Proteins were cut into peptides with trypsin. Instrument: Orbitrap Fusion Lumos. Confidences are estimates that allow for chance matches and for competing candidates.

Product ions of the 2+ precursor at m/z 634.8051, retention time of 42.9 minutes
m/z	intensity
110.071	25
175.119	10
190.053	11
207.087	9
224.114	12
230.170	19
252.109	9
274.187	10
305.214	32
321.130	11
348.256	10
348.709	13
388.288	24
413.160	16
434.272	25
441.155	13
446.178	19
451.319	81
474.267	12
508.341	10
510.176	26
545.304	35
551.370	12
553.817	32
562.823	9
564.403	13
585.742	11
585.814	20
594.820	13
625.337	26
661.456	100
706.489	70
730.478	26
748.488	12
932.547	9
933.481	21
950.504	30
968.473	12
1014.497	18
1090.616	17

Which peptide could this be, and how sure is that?
[+42.0106]-M[+15.9949]NHS[+79.9663]PLK[+304.2071], probability 99%

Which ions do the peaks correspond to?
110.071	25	H immonium
175.119	10	?
190.053	11	b1
207.087	9	?
224.114	12	int. NH-CO
230.170	19	?
252.109	9	int. NH
274.187	10	?
305.214	32	whole tag
321.130	11	?
348.256	10	?
348.709	13	?
388.288	24	?
413.160	16	a3
434.272	25	y5-H3PO4++
441.155	13	b3
446.178	19	?
451.319	81	y1
474.267	12	?
508.341	10	?
510.176	26	b4-H3PO4
545.304	35	?
551.370	12	?
553.817	32	?
562.823	9	?
564.403	13	y2
585.742	11	?
585.814	20	p-H3PO4++
594.820	13	?
625.337	26	?
661.456	100	y3
706.489	70	?
730.478	26	y4-H3PO4
748.488	12	?
932.547	9	?
933.481	21	?
950.504	30	?
968.473	12	?
1014.497	18	?
1090.616	17	?